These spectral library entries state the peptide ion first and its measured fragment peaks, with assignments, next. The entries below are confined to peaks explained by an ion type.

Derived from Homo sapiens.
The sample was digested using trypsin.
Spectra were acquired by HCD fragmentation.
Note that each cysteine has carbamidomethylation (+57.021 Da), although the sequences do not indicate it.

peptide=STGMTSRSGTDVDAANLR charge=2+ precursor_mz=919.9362
158.09 4 y1-NH3
171.08 2 b2-H2O
175.12 13 y1
228.10 5 b3-H2O
246.11 2 b3
257.12 1 int(AAN)
271.18 3 y2-NH3
288.20 4 y2
370.21 1 int(AANL)
385.22 6 y3-NH3
402.24 2 y3
473.28 4 y4
527.30 3 y5-NH3
544.32 100 y5
637.82 1 y12^2+
659.35 5 y6
721.33 5 b7
758.42 35 y7
873.44 4 y8
910.93 14 parent-H2O^2+
911.43 17 parent-NH3^2+
1031.51 4 y10
1063.44 3 b11-H2O
1064.43 1 b11-NH3
1081.46 37 b11
1118.55 10 y11
1180.53 1 b12
1277.54 3 b13-H2O
1295.55 42 b13
1344.63 1 y13-NH3
1409.63 2 a15
1437.62 3 b15
1445.68 3 y14-NH3
1551.66 3 b16
1636.76 3 a17
1664.74 2 b17
Posterior probability: 99%

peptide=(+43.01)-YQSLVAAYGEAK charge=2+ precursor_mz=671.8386
101.07 36 Q immonium
129.10 20 y1-H2O
136.08 92 Y immonium
179.08 46 a1
207.08 25 b1
218.15 43 y2
258.11 18 int(GEA)
292.13 41 int(AYG)
329.18 18 y3-H2O
335.14 52 b2
404.16 86 b3-H2O
404.21 49 y4
422.17 24 b3
517.24 33 b4-H2O
567.28 51 y5
638.31 30 y6
709.35 100 y7
808.42 78 y8
1008.54 34 y10
Posterior probability: 99%